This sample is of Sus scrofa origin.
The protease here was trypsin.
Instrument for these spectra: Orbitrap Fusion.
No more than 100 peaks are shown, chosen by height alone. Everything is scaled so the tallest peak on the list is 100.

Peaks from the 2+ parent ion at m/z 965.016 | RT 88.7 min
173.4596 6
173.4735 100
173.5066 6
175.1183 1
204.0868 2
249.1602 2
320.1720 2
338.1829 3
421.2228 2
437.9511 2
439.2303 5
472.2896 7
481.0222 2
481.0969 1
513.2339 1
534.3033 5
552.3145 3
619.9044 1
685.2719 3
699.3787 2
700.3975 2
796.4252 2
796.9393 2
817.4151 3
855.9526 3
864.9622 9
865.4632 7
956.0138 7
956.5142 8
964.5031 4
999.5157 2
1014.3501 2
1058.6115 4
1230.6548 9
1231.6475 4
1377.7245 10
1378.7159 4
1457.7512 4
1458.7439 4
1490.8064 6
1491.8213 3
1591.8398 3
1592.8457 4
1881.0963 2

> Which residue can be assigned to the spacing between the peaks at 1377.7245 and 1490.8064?
Here the gap is 113.0819, a match for leucine or isoleucine (L/I) with its residue mass of 113.0841.

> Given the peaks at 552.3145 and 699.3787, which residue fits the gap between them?
It works out to 147.0642, which fits phenylalanine (F) (residue mass 147.0684).

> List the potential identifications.
SIHTLFGDKLC(+58.01)AIPSLR (99%)

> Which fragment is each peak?
175.1183 y1 | 472.2896 y4 | 817.4151 y7 | 1058.6115 y9 | 1230.6548 y11 | 1377.7245 y12 | 1490.8064 y13 | 1591.8398 y14 | 796.4252 y14^2 | 864.9622 y15^2 | 338.1829 b3 | 439.2303 b4 | 552.3145 b5 | 699.3787 b6 | 999.5157 b9 | 1457.7512 b13 | 855.9526 y15-H2O^2 | 320.1720 b3-H2O | 421.2228 b4-H2O | 534.3033 b5-H2O | 956.0138 precursor-H2O^2 | 865.4632 y15^2 isotope | 956.5142 precursor-H2O^2 isotope | 1231.6475 y11 isotope | 1378.7159 y12 isotope | 1458.7439 b13 isotope | 1491.8213 y13 isotope | 1592.8457 y14 isotope

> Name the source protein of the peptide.
Albumin (ALB, P08835), residues 89 to 105; number of other genes with the same peptide: 25.